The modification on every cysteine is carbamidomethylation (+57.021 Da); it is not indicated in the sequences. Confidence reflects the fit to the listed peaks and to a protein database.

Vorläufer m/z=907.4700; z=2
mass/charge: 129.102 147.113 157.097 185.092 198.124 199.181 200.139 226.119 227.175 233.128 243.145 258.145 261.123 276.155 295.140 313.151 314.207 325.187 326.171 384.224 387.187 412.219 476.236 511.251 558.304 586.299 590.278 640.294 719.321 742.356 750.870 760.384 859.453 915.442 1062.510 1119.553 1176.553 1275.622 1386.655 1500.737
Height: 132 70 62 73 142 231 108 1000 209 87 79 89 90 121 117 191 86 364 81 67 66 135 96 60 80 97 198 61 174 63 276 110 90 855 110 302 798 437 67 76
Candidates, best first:
* LLSPQVGGFPVENAEEK (near certain, 99%)
Mods: none
Calculated mass: 1812.9258 Da
Precursor mass error: -0.2 ppm
Share of listed intensity explained: 87%
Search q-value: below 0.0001
Order not shown by the fragments: P4-Q5, P10-V11, A14-E15
Ion assignments: 129.102 y1-H2O, 147.113 y1, 157.097 VG internal, 185.092 SP internal, 198.124 PQ-CO internal, 199.181 a2, 226.119 PQ internal, 227.175 b2, 258.145 y2-H2O, 276.155 y2, 295.140 SPQ-H2O internal, 313.151 SPQ internal, 314.207 b3, 325.187 PQV internal, 326.171 PVE internal, 387.187 y3-H2O, 412.219 SPQV internal, 476.236 y4, 511.251 PVENA internal, 586.299 PQVGGF internal, 590.278 y5, 640.294 PVENAE internal, 719.321 y6, 742.356 y14-NH3^2+, 750.870 y14^2+, 915.442 y8, 1062.510 y9, 1176.553 y11, 1275.622 y12, 1386.655 y13-NH3, 1500.737 y14

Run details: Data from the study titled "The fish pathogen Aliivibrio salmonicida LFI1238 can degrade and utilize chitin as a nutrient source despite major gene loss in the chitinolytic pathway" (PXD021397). Species sampled: Aliivibrio salmonicida LFI1238. The study tests whether the fish pathogen Aliivibrio salmonicida LFI1238 can degrade and use chitin despite gene decay in its chitinolytic pathway. Proteomics was done on cultures grown on beta-chitin as the sole carbon source, split into supernatant, cell pellet and substrate-bound fractions, to detect the chitinase and lytic polysaccharide monooxygenases. Recorded for this sample: strain: LFI1238; medium: minimal medium with 1% beta-chitin as sole carbon source; time: mid-exponential phase. Digestion was done with trypsin. MS2 spectra: HCD, acquired on Q Exactive.